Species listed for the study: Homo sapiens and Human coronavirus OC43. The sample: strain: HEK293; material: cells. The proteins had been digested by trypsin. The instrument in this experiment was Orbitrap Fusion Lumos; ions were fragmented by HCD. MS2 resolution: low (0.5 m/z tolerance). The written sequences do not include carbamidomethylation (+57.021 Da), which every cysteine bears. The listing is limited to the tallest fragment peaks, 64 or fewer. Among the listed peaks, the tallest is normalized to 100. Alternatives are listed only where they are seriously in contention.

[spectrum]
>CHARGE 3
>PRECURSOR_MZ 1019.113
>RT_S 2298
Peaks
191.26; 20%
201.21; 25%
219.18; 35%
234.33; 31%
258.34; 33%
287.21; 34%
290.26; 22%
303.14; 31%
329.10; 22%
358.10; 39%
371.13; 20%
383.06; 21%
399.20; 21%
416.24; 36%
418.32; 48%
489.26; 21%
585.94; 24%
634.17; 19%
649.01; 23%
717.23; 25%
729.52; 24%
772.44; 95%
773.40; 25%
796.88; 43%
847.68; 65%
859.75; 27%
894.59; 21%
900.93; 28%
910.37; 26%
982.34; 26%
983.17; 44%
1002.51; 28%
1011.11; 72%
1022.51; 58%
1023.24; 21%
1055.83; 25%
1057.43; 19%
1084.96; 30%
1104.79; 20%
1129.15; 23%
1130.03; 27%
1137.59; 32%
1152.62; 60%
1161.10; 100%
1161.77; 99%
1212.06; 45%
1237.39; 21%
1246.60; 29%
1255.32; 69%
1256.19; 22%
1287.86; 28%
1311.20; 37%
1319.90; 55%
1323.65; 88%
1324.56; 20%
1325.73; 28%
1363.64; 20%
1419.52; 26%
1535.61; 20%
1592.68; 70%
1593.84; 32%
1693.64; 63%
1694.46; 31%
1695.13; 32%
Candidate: MSAQESTPIM[+15.9949]NGVTGPDGEDYSPWADRK
Assignment confidence: 0.99
Modifications: oxidation on M10
Molecular formula: C128H195N35O48S2
Calculated mass: 3054.3335 Da
Matched intensity: 44%
Backbone bonds with an ion: 16 of 27
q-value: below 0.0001
Species: Homo sapiens
Observed mass: 3054.317 Da
Order not shown by the fragments: M1-S2, Q4-E5, S6-T7, P8-I9, N11-V13, P16-D17, G18-E19, Y21-S22, P23-W24, R27-K28
Peak assignments: b2+ at 219.18; b3+ at 290.26; y2+ at 303.14; y3+ at 418.32; y4+ at 489.26; b6+ or y10++ at 634.17; y6+ at 772.44; y6+ M+1 at 773.40; y14++ at 796.88; y15++ at 847.68; y18++ at 982.34; y8+ at 1022.51; y19++ at 1055.83; y9+ at 1137.59; y21++ at 1161.10; y23++ at 1255.32; y24++ or b25++ at 1319.90; y11+ at 1323.65; y11+ M+1 at 1324.56; y26++ at 1419.52; y13+ at 1535.61; y14+ at 1592.68; y14+ M+1 at 1593.84